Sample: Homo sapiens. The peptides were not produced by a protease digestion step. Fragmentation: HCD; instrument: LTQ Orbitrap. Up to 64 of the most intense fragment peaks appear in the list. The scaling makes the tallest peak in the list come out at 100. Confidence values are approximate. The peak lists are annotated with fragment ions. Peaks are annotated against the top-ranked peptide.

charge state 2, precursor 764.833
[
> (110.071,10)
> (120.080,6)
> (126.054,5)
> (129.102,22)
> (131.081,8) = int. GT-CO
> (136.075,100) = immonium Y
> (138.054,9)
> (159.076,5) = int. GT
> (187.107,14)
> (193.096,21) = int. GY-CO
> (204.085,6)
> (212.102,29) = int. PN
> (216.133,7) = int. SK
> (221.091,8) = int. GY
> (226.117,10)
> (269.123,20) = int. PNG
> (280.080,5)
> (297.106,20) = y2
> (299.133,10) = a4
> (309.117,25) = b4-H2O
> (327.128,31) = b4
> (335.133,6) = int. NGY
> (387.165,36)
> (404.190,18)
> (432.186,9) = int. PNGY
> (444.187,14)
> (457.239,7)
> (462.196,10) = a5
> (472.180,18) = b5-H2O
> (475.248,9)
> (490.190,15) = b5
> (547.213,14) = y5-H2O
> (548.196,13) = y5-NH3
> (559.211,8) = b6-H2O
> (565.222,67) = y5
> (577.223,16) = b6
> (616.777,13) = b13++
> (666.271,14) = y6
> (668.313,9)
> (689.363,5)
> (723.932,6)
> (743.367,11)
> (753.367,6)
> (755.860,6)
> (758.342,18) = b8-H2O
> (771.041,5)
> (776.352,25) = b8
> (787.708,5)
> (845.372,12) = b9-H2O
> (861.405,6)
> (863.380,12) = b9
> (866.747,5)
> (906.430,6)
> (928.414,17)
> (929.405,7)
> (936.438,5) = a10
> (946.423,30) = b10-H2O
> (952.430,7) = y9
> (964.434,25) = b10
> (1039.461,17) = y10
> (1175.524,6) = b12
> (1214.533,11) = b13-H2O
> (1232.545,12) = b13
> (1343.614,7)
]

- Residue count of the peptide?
  Residues: 15.

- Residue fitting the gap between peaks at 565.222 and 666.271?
  A difference of 101.049 is observed; it matches threonine (T), residue mass 101.048.

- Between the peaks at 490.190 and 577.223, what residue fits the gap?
  The gap is 87.033, which matches serine (S), residue mass 87.032.

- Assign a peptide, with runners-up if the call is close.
  - (pyro)-QGGTYSKASTPNGYD - almost certain, 99%